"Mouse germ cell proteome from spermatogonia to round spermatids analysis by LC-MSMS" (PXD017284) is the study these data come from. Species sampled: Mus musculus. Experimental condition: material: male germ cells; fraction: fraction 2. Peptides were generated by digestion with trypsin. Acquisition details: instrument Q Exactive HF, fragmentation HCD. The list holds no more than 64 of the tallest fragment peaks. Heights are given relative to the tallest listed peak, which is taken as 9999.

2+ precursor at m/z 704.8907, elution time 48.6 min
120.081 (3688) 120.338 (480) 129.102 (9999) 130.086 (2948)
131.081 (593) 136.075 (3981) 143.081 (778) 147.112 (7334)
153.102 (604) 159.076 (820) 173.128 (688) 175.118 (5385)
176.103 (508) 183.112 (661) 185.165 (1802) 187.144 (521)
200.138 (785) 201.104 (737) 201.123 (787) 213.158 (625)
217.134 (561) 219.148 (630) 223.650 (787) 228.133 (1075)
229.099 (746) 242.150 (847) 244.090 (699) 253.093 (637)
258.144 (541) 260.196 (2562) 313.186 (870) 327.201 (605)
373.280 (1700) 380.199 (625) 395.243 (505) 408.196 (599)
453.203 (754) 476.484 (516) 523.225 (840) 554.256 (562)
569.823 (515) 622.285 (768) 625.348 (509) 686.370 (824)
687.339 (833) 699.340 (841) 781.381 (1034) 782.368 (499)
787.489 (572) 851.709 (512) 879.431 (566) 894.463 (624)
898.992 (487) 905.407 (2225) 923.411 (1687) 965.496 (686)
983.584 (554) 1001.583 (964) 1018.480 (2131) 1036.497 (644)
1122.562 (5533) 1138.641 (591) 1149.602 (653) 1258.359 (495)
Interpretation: AAQHDVAETILLK
Posterior probability: 0.99
PTMs: none
Formula: C62H105N17O20
Error: -3.8 ppm
Cleavages seen: 9 of 12
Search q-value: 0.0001
Protein match: Nucleolar pre-ribosomal-associated protein 1 (Urb1, Q571H0)
Species: Mus musculus
Precursor neutral mass: 1407.767 Da
Annotation: y1-H2O at 129.102 | y1 at 147.112 | y1-NH3 at 130.086 | y2 at 260.196 | b9-H2O at 905.407 | b10-H2O at 1018.480 | y3 at 373.280 | b9 at 923.411 | y9 at 1001.583 | b5 at 523.225 | b2 at 143.081 | b6 at 622.285 | b9-H2O^2 at 453.203 | b11 at 1149.602 | b10 at 1036.497 | a4 at 380.199 | b4 at 408.196 | y10 at 1138.641 | y7 at 787.489 | y9-H2O at 983.584 | y10^2 at 569.823 | y11-NH3^2 at 625.348
Probably co-isolated: TGQPMINLYTDR, 2+, precursor 704.84. Ions: b2 at 159.076 | y1 at 175.118 | y4 at 554.256 | y6 at 781.381 | y7 at 894.463 | y9 at 1122.562